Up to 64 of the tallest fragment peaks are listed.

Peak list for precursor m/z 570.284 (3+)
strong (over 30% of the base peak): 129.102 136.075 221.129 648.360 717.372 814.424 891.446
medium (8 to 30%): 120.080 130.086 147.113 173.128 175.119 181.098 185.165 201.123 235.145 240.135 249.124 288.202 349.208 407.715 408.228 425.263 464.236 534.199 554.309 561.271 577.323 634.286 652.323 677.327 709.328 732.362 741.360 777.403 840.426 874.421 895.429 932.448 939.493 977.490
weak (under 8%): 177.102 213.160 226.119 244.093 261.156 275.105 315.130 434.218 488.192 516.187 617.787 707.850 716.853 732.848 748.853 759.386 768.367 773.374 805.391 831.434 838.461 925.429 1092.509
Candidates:
  VLEKM[+15.9949]DYPYEHIR (confidence 99%)
Calculated mass: 1707.8290 Da
Share of listed intensity explained: 36%
Organism: Pisum sativum
Residues the ladder does not order: E3-M5
Ions assigned: 136.08 [immonium Y]; 175.12 [y1]; 185.17 [a2]; 213.16 [b2]; 288.20 [y2]; 407.72 [y6^2]; 425.26 [y3]; 554.31 [y4]; 634.29 [b10-NH3^2]; 716.85 [y11-CH4SO^2]; 717.37 [y5]; 732.36 [b6]; 748.85 [y11^2]; 805.39 [y12^2]; 814.42 [y6]; 831.43 [b7-CH4SO]; 895.43 [b7]; 977.49 [y7]; 1092.51 [y8]

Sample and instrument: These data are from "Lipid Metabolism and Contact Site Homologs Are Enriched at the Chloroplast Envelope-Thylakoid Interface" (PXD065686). The sample under study is from Lathyrus oleraceus. Recorded for this sample: material: chloroplast membrane fraction; extract: sucrose gradient membrane fraction, in-gel tryptic digest. Proteins were cut into peptides with trypsin. The mass spectrometer used for acquisition was Orbitrap Eclipse.